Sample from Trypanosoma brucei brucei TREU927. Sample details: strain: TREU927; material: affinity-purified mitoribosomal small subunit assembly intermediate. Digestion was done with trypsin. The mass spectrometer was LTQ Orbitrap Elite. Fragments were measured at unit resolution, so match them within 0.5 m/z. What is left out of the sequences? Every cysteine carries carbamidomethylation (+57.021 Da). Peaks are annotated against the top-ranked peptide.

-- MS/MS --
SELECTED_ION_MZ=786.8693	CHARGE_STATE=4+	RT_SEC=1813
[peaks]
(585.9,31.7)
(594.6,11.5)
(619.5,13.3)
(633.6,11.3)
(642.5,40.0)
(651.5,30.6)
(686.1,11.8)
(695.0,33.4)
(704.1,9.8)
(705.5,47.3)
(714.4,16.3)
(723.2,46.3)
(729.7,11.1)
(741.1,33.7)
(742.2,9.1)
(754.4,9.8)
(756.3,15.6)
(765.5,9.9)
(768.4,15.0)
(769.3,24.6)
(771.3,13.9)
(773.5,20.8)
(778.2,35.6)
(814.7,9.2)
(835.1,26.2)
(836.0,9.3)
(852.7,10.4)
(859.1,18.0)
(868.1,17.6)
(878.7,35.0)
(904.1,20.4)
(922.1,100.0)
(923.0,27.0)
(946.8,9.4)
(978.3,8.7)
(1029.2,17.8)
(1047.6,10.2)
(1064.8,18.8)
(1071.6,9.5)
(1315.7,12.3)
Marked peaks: no ion series assigned
Best hit: unidentified
Observed mass: 3143.448 Da